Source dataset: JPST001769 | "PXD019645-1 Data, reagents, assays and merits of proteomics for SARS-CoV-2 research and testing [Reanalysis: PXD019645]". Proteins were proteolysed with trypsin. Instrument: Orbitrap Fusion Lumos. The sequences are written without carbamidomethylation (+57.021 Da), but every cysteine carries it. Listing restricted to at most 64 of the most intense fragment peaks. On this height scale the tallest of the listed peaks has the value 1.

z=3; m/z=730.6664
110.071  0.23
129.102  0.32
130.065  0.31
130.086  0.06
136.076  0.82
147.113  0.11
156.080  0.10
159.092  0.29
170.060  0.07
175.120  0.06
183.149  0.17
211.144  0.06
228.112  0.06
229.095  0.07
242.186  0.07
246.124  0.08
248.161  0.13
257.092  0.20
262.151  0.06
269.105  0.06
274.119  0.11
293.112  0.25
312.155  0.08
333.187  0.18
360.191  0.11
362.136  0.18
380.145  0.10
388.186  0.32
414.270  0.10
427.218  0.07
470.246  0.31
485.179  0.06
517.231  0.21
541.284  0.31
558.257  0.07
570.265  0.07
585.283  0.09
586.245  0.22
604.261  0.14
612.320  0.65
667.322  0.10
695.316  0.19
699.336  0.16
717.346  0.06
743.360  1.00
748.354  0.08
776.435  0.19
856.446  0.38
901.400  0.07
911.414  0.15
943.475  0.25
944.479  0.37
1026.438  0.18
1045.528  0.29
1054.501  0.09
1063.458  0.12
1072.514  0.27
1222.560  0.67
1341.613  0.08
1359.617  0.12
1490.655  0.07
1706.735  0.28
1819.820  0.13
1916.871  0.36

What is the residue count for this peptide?
Residue count: 18.

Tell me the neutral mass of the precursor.
2188.977 Da, calculated as (m/z − 1.00728) × 3.

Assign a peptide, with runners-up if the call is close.
1) WSPLSEMHPVDYYSSYTK [secure]

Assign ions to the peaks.
m/z 147.11: y1
m/z 248.16: y2
m/z 585.28: y5
m/z 748.35: y6
m/z 911.41: y7
m/z 1026.44: y8
m/z 1222.56: y10
m/z 1359.62: y11
m/z 1490.66: y12
m/z 1706.74: y14
m/z 1819.82: y15
m/z 1916.87: y16
m/z 274.12: b2
m/z 129.10: y1-H2O
m/z 130.09: y1-NH3
m/z 1341.61: y11-H2O
m/z 901.40: y15-H2O 2+
m/z 246.12: a2
m/z 312.16: internal-PVD
m/z 427.22: internal-PLSE
m/z 485.18: internal-SEMH
m/z 558.26: internal-PLSEM
m/z 695.32: internal-PLSEMH
m/z 110.07: H immonium
m/z 136.08: Y immonium
m/z 159.09: W immonium

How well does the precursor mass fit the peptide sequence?
The theoretical value, m/z 730.6665, yields a relative error of -0.1 ppm.